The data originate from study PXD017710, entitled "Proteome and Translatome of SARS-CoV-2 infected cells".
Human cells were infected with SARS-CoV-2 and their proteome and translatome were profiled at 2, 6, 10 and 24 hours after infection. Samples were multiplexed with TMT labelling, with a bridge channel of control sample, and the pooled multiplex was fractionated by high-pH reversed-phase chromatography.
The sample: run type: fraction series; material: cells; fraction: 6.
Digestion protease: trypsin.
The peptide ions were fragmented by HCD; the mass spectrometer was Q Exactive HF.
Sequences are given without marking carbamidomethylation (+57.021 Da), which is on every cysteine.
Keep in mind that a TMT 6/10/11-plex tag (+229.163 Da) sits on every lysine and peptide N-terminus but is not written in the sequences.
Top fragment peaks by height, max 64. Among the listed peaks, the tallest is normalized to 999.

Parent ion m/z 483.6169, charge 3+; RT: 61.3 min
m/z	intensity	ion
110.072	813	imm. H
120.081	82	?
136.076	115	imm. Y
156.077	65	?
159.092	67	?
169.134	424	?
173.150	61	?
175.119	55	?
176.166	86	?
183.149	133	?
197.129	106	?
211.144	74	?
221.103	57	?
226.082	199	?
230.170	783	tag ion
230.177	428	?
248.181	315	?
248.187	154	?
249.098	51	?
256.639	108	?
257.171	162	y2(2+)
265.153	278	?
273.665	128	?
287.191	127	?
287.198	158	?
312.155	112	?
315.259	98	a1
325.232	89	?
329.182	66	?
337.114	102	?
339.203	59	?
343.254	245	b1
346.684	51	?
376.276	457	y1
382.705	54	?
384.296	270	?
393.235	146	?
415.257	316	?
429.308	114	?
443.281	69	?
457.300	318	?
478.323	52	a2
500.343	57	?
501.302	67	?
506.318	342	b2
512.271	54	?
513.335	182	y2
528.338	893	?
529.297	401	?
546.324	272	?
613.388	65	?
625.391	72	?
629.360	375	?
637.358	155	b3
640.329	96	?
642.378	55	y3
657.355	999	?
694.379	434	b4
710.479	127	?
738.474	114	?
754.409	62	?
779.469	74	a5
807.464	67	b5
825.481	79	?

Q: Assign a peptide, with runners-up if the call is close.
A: LYMGLEHK
Certainty: 0.99

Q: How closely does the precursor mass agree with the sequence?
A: Theoretical m/z 483.6160; mass error +1.8 ppm.

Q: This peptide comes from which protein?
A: N-lysine methyltransferase SMYD2 (SMYD2, Q9NRG4), residues 391 to 398.